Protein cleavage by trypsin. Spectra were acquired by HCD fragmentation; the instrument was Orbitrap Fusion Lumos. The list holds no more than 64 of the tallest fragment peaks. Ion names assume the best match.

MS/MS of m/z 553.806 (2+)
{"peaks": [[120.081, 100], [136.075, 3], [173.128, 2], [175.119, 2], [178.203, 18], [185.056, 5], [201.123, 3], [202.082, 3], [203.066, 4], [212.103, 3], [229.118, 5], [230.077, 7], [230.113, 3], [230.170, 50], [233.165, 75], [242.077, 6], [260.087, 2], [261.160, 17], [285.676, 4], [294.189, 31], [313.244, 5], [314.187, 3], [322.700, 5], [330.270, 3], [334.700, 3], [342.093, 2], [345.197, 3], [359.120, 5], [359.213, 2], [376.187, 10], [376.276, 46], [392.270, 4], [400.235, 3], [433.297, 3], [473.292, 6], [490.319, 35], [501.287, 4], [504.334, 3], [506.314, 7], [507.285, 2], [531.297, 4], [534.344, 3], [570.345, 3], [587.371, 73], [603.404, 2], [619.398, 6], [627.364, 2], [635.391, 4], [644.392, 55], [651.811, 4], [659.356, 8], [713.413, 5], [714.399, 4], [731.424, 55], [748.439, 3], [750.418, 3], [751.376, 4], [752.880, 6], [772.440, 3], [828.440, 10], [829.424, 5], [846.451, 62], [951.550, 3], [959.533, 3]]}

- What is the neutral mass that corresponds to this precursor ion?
  It is 1105.597 Da, since (m/z − 1.00728) × 2 gives that value.

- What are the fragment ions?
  {"376.276": "y1+ +K[+229.1629]", "490.319": "y2+ +N", "587.371": "y3+ +P", "644.392": "y4+ +G", "322.700": "y4++", "731.424": "y5+ +S", "846.451": "y6+ +D", "959.533": "y7+ +L", "261.160": "b2+ +FL", "376.187": "b3+ +D", "473.292": "y2-NH3+", "570.345": "y3-NH3+", "627.364": "y4-NH3+", "314.187": "y4-NH3++", "713.413": "y5-H2O+", "714.399": "y5-NH3+", "828.440": "y6-H2O+", "829.424": "y6-NH3+", "233.165": "a2+", "185.056": "internal DS-H2O", "201.123": "internal LD-CO", "203.066": "internal DS", "212.103": "internal PN", "229.118": "internal LD", "242.077": "internal DSG-H2O", "260.087": "internal DSG", "120.081": "F immonium", "230.170": "whole tag"}

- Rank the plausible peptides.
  {"FLDSGPNK[+229.1629]": "99%"}

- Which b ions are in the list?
  b2 and b3.

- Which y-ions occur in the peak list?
  y1, y2, y3, y4, y5, y6 and y7.